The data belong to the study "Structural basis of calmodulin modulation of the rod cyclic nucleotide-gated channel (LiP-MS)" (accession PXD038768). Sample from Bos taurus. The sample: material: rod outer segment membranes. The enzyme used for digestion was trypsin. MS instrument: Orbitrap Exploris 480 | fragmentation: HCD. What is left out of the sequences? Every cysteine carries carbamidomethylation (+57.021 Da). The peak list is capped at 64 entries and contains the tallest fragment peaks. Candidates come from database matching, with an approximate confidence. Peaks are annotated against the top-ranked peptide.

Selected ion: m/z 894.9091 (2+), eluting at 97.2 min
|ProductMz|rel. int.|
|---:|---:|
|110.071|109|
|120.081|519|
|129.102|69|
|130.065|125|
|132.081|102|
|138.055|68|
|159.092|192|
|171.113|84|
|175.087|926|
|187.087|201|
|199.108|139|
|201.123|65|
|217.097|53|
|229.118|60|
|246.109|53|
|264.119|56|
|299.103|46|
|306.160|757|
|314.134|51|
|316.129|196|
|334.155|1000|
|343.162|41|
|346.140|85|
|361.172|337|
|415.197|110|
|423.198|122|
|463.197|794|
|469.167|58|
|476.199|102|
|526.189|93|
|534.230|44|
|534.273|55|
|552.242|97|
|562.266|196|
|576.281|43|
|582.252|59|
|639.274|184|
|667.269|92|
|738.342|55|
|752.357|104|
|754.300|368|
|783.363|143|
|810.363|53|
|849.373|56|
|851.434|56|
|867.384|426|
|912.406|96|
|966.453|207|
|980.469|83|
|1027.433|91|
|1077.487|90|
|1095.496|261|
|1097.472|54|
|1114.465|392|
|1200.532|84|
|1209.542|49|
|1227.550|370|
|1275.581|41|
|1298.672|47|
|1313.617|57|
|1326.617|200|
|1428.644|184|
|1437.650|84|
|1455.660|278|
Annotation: {"y3 +TGS": 264.119, "y4 +P": 361.172, "y5 +D": 476.199, "y8 +HGI": 783.363, "y9 +E": 912.406, "y10 +D": 1027.433, "y11 +S": 1114.465, "y12 +I": 1227.550, "y13 +V": 1326.617, "y14 +E": 1455.660, "b2 +FW": 334.155, "b3 +E": 463.197, "b4 +V": 562.266, "b10": 1200.532, "b11 +I": 1313.617, "b12 +D": 1428.644, "y3-H2O": 246.109, "y4-H2O": 343.162, "y12-H2O": 1209.542, "y14-H2O": 1437.650, "a2": 306.160, "a4": 534.273, "int. GI": 171.113, "int. PT": 199.108, "int. IS": 201.123, "int. EV": 229.118, "int. DPT": 314.134, "int. WE": 316.129, "int. WEV": 415.197, "int. HGID": 423.198, "int. SDEH": 469.167, "Imm-H": 110.071, "Imm-F": 120.081, "Imm-W": 159.092}
Candidates, best first:
* FWEVISDEHGIDPTGS, near certain, 99%
Formula: C80H113N19O28
Precursor mass error: +1.9 ppm
Cleavages seen: 11 of 15
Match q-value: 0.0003
Measured neutral mass: 1787.804 Da
Specificity: one end was not made by the enzyme